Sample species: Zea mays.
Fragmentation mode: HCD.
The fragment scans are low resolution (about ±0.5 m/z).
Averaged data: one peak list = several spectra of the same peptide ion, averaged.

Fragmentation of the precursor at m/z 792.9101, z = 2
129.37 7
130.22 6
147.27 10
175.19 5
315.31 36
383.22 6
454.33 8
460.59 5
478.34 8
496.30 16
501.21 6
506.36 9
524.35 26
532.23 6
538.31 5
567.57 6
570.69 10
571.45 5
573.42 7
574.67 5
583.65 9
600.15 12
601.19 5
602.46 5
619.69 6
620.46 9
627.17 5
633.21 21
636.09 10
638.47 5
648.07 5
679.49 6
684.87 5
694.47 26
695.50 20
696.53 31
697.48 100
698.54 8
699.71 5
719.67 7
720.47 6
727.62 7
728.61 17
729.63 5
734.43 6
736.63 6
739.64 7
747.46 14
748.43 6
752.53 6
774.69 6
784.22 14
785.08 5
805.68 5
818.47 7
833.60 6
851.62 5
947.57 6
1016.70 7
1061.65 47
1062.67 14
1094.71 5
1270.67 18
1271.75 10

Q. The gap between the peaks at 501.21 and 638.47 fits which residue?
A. Delta = 137.26; match: histidine (H) (residue mass 137.06).

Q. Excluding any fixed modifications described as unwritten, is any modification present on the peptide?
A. No.

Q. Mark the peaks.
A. {"147.27": "y1", "315.31": "y3", "501.21": "y5", "638.47": "y6", "752.53": "y7", "851.62": "y8", "1061.65": "y10", "600.15": "y11(2+)", "736.63": "y14(2+)", "524.35": "b5", "1270.67": "b12", "636.09": "b12(2+)", "620.46": "y6-H2O", "506.36": "b5-H2O", "496.30": "a5", "784.22": "precursor-H2O(2+)", "1062.67": "y10 13C", "1271.75": "b12 13C"}

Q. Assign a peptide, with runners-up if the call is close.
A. {"LGTDHPIVNHGEPAK": "confident"}

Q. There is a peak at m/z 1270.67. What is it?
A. The peak at m/z 1270.67 is the ion b12, which here means the first 12 residues (LGTDHPIVNHGE), charge 1+.